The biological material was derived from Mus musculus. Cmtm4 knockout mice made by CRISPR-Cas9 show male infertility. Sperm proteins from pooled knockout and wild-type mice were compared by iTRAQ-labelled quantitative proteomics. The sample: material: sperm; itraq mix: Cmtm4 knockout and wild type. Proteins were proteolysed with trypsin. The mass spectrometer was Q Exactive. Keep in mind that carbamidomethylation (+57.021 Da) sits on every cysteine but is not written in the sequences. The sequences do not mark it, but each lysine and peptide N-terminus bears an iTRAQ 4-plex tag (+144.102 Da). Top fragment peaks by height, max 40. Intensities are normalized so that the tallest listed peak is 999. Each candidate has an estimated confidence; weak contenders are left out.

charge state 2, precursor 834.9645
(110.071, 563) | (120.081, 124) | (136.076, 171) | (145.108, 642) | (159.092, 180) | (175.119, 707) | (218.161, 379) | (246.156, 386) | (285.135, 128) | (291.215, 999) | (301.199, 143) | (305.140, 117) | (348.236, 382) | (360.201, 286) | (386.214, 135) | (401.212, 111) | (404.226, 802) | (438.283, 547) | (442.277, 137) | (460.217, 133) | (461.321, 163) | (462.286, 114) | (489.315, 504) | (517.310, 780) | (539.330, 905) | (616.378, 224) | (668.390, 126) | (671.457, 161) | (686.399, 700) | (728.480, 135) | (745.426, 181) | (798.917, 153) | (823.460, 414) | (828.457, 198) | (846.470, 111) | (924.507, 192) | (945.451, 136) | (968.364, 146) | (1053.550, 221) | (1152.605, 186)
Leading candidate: TTGIVETHFTFK, probability 0.99
Modifications: only the fixed ones; Formula: C72[13C]6H121N17[15N]2O21; Monoisotopic mass: 1667.9126 Da; Precursor error: +1.1 ppm; Intensity explained: 72%; Backbone bonds with an ion: 10 of 11; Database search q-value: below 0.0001; Stretches of unproven order: T2-G3
Peak identities:
291.215	y1
438.283	y2
539.330	y3
686.399	y4
823.460	y5
924.507	y6
1053.550	y7
246.156	b1
404.226	b3
517.310	b4
616.378	b5
745.426	b6
846.470	b7
668.390	y4-18
386.214	b3-18
828.457	b7-18
218.161	a1
489.315	a4
285.135	int HF
110.071	imm. H
120.081	imm. F
145.108	cleaved tag